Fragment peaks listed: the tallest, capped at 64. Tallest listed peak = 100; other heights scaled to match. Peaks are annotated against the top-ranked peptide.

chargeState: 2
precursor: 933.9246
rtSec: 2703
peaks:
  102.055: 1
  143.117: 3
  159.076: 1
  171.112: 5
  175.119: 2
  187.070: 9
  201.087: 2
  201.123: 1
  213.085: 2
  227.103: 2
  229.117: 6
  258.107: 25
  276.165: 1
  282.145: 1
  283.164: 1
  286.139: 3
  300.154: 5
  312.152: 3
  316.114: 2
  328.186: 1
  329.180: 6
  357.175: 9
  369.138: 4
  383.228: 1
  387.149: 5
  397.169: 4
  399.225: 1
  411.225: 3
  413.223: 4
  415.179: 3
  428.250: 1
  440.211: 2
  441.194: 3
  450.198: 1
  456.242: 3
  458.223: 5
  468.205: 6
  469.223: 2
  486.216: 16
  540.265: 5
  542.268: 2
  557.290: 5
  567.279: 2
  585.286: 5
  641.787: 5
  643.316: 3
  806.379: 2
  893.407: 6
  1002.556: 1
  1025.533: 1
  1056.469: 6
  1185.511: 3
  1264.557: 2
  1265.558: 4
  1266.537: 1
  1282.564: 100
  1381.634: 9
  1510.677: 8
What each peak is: y(10)+ (1282.564); b(3)+ (258.107); b(5)+ (486.216); y(11)+ (1381.634); b(4)+ (357.175); b(2)+ (187.070); y(12)+ (1510.677); b(5)-H2O+ (468.205); y(8)+ (1056.469); VE internal (229.117); y(7)+ (893.407); a(4)+ (329.180); y(10)++ (641.787); a(5)+ (458.223); EAV internal (300.154); b(6)+ (585.286); AV internal (171.112); a(6)+ (557.290); y(3)+ (413.223); y(9)+ (1185.511); AV-CO internal (143.117); y(5)+ (643.316); y(6)+ (806.379); y(10)-H2O+ (1264.557); EA internal (201.087); PE internal (227.103); b(6)-H2O+ (567.279); y(1)+ (175.119); y(4)+ (542.268); VE-CO internal (201.123); y(2)+ (276.165); VEV internal (328.186); E immonium (102.055); EAV-H2O internal (282.145); AVEV internal (399.225); a(2)+ (159.076)
First choice: GEAVEVPEYSYTEHTR (confident, 99%)
PTMs: none
Formula: C81H119N21O30
Mass error: -4.6 ppm
Protein's organism: Vibrio cholerae
Precursor neutral mass: 1865.835 Da
Residues the ladder does not order: G1-E2

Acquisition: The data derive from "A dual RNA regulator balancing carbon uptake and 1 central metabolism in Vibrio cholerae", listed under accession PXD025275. The material is from Vibrio cholerae O1 biovar El Tor str. N16961. Experimental condition: material: cell lysate immunoprecipitate; genotype: wild type with SPA-tagged vcdP over-expression plasmid; treatment: anti-FLAG pull-down; medium: LB; time: mid-log phase. Peptides were produced with trypsin as the protease. Spectra were acquired by HCD fragmentation; the instrument was Q Exactive Plus.